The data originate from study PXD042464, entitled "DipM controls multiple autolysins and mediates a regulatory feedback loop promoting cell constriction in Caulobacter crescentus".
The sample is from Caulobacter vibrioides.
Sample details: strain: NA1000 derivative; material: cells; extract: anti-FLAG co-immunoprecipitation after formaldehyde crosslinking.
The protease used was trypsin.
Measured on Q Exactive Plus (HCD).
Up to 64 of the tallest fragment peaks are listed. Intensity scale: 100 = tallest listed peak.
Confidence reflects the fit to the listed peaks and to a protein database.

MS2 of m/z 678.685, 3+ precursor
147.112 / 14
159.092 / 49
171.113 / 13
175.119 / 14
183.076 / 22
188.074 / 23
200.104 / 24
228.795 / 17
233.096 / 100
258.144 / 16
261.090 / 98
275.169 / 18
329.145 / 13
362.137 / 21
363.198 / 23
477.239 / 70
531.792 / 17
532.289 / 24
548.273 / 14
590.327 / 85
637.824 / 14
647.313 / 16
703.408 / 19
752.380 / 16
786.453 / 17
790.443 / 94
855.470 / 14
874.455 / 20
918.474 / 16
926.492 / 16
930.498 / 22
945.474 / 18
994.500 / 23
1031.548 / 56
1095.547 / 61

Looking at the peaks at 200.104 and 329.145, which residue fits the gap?
The gap amounts to 129.041; the matching residue is glutamate (E) at residue mass 129.043.

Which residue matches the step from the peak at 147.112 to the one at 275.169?
The step is 128.057; glutamine (Q) has residue mass 128.059 and matches it.

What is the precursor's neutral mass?
The calculation (m/z − 1.00728) × 3 returns 2033.033 Da.

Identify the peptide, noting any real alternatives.
1. AQELRKEAYANLDAWQK: 0.99

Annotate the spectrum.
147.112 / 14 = y1
159.092 / 49 = imm W
171.113 / 13 = unassigned
175.119 / 14 = unassigned
183.076 / 22 = b2-NH3
188.074 / 23 = unassigned
200.104 / 24 = b2
228.795 / 17 = unassigned
233.096 / 100 = unassigned
258.144 / 16 = y2-NH3
261.090 / 98 = unassigned
275.169 / 18 = y2
329.145 / 13 = b3
362.137 / 21 = unassigned
363.198 / 23 = unassigned
477.239 / 70 = unassigned
531.792 / 17 = unassigned
532.289 / 24 = y4
548.273 / 14 = unassigned
590.327 / 85 = unassigned
637.824 / 14 = b11²⁺
647.313 / 16 = y5
703.408 / 19 = unassigned
752.380 / 16 = unassigned
786.453 / 17 = unassigned
790.443 / 94 = unassigned
855.470 / 14 = b7
874.455 / 20 = y7
918.474 / 16 = unassigned
926.492 / 16 = b8
930.498 / 22 = unassigned
945.474 / 18 = y8
994.500 / 23 = unassigned
1031.548 / 56 = unassigned
1095.547 / 61 = unassigned
Probably co-isolated: METGM(ox)SLLNSTR [z=2] - y1 (175.119); b2 (261.090); b3 (362.137); y3 (363.198); y4 (477.239); y5 (590.327); y6 (703.408); y7 (790.443); y9 (994.500); y10 (1095.547)